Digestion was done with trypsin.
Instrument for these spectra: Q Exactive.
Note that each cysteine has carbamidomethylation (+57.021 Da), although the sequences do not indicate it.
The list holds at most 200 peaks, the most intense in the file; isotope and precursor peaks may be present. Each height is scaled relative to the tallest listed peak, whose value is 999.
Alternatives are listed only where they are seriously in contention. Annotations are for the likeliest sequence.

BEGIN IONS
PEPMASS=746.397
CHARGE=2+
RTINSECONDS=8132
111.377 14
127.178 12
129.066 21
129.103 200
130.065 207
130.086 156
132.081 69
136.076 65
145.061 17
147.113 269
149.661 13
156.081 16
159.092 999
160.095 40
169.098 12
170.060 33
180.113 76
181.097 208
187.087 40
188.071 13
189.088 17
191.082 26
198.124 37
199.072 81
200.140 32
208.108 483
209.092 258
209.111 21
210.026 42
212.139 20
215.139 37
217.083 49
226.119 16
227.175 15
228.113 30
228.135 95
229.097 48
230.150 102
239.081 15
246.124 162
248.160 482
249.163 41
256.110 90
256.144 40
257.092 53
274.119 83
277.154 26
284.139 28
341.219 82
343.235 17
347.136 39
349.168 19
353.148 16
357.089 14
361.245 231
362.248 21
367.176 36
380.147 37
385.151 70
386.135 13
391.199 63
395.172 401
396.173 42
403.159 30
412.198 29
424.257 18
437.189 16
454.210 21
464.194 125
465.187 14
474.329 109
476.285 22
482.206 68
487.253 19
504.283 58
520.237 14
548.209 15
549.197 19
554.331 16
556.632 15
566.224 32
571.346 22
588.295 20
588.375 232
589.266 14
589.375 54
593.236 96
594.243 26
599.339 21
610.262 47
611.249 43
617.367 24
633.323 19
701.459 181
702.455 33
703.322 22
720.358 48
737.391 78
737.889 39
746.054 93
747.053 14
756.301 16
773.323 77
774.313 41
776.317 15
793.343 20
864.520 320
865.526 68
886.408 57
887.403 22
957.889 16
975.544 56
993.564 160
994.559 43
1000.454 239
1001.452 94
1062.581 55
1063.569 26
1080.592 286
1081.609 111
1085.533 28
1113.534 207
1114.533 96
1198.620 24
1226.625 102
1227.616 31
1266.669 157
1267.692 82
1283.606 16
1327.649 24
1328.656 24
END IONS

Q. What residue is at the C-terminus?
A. Lysine, symbol K.

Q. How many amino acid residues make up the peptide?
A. Residues: 12.

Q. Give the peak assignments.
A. Imm-W 159.09, b2-H2O 208.11, y2 248.16, b3-NH3 395.17, y7 864.52, y9 1080.59, y1 147.11, b2-NH3 209.09, b8-H2O 1000.45, y5 588.38, y3 361.25, b9-H2O 1113.53, y1-H2O 129.10, y6 701.46, int. WS-CO 246.12, y8 993.56, y10 1266.67, y1-NH3 130.09, y4 474.33, y2-H2O 230.15, b10-H2O 1226.63, b9-H2O M+1 1114.53, int. IN 228.14, b8-H2O M+1 1001.45, int. WS-H2O 256.11, int. WS 274.12, int. INL 341.22, int. SE-H2O 199.07, p-H2O(2+) 737.39, b6-H2O 773.32, int. WSE-H2O 385.15, y7 M+1 865.53, b4-NH3 482.21, Imm-Y 136.08, int. YIN 391.20, int. YINL 504.28, b7-H2O 886.41, y8-H2O 975.54, y9-H2O 1062.58, y5 M+1 589.38, int. SE 217.08, b5-H2O 610.26, y8 M+1 994.56, b5-NH3 611.25, b3-NH3 M+1 396.17, y2 M+1 249.16, b6-NH3 774.31, int. PW-CO 256.14, Imm-W M+1 160.10, p-H2O(2+) M+1 737.89, int. LT 215.14, int. SEY 380.15, a2 198.12, int. IN-CO 200.14, int. WSEY 566.22, int. WSE 403.16, b3 412.20, int. PW 284.14, y9-NH3 1063.57, int. YI 277.15, b11-NH3 1328.66, y5-NH3 571.35, y3 M+1 362.25, b2-H2O M+1 209.11, int. SE-CO 189.09, y3-H2O 343.24, b2 226.12, int. LL 227.18, int. EYIN 520.24

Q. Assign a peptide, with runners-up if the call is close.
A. QPWSEYINLLTK (confidence 99%)

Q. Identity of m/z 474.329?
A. What appears at m/z 474.329 is y4, namely the last 4 residues (LLTK), charge 1+.

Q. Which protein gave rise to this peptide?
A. Mitochondrial ribosomal protein S18 (LtaPh_3623400, A0A640KWC9, Leishmania tarentolae), residues 26 to 37.

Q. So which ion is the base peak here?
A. The peak at m/z 159.092 is assigned to Imm-W, which represents the immonium ion of tryptophan.

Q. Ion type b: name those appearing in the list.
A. b2 and b3.